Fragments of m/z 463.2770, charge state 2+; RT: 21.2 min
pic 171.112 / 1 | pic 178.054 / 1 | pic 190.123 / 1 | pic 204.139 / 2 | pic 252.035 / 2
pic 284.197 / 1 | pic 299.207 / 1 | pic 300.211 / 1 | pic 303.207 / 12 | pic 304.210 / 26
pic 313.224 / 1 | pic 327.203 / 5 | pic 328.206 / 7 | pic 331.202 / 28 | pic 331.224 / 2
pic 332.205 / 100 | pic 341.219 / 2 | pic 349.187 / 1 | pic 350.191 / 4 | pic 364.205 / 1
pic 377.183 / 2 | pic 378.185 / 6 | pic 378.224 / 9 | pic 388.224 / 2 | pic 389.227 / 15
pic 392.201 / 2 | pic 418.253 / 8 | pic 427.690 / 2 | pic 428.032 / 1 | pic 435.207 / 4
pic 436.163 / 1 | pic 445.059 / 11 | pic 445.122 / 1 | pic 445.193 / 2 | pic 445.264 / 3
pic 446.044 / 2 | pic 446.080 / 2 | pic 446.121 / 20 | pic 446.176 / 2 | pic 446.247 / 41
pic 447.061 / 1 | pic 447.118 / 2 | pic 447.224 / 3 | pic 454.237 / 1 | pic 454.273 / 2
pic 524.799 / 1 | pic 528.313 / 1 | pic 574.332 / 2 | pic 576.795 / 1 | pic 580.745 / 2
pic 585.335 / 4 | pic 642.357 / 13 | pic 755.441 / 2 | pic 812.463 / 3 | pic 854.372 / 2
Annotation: 528.313 [y6], 585.335 [y7 +G], 642.357 [y8 +G], 755.441 [y9 +I], 378.224 [y9++], 812.463 [y10 +G], 171.112 [b2 +IG], 284.197 [b3 +I], 341.219 [b4 +G], 313.224 [a4], 454.273 [precursor-H2O++]
Rank 1: IGIGGPVGAGK (very likely, 90%)
Mods: none; Molecular formula: C41H72N12O12; Share of listed intensity explained: 11%; Bond coverage: 5 of 10; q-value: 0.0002; Species: Staphylococcus aureus; Order taken from the database: P6-K11

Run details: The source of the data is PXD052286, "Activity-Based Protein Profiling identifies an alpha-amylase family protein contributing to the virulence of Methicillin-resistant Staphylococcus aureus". The sample under study is from Staphylococcus aureus. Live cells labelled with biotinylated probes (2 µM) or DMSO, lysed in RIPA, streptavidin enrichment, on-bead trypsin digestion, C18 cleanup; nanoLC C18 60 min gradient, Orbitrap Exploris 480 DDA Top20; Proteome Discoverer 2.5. Conditions of this sample: strain: USA300 JE2; material: cells; medium: tryptic soy agar with 100 mM MgCl2; time: 24 h growth; extract: streptavidin enrichment of probe-labelled proteins. Proteolytic enzyme: trypsin. Peptides were fragmented with CID.